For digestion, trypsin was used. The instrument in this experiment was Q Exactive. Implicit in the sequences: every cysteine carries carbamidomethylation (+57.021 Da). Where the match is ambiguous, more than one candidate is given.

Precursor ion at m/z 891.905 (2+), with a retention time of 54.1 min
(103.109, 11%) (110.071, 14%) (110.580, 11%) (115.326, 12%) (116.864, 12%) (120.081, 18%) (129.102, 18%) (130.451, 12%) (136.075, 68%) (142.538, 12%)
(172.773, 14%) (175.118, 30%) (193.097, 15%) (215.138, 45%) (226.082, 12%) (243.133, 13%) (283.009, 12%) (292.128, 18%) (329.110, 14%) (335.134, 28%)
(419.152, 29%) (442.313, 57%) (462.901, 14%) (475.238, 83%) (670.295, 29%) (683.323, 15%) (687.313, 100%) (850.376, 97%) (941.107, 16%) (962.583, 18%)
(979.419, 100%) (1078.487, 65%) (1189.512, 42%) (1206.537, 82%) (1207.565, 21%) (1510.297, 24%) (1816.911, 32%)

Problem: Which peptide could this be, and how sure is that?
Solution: IENGYQVEYPDNWR (confidence 99%)

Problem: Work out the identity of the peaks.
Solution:
immonium Y: 136.075
y1: 175.118
a2: 215.138
b2: 243.133
int YQ: 292.128
int NGY: 335.134
y3: 475.238
y5-NH3: 670.295
y5: 687.313
y6: 850.376
y7: 979.419
y8: 1078.487
y9-NH3: 1189.512
y9: 1206.537

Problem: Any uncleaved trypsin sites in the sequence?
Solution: None were missed.

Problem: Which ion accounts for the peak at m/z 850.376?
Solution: The annotation at m/z 850.376 is y6, which stands for the last 6 residues (YPDNWR), charge 1+.

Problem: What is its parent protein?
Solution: Alpha-1,4 glucan phosphorylase (HMPREF9195_00355, A0AA87NN68, Treponema medium), residues 151 to 164.

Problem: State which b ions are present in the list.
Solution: b2.